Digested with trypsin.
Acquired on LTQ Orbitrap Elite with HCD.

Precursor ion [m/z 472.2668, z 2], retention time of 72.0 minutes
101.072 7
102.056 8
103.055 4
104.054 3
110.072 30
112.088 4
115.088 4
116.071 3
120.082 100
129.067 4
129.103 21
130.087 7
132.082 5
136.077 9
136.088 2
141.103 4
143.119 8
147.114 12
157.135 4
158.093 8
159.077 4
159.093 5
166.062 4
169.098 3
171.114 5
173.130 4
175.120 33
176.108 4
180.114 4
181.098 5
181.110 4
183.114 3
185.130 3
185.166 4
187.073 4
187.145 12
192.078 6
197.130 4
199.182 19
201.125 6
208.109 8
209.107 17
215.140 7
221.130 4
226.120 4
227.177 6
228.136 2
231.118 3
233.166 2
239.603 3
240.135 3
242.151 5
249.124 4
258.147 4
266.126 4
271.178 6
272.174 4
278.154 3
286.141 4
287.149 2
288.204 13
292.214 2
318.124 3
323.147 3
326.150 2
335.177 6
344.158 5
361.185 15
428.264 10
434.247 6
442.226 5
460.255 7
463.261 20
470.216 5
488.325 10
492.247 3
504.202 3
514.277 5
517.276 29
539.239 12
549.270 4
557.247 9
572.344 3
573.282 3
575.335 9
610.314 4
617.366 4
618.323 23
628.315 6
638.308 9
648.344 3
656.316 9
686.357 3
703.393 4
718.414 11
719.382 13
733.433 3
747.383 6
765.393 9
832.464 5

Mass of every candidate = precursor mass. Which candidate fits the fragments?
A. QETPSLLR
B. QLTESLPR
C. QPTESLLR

Candidate C: QPTESLLR. Ion types: b and y; matched: 4 for A, 3 for B and 6 for C.

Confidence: 0.98
Peak identities: 175.120 y1 | 288.204 y2 | 488.325 y4 | 617.366 y5 | 718.414 y6 | 226.120 b2 | 158.093 y1-17 | 271.178 y2-17 | 208.109 b2-18 | 101.072 a1 | 463.261 parent-18^2 | 102.056 E immonium | 112.088 R-17 immonium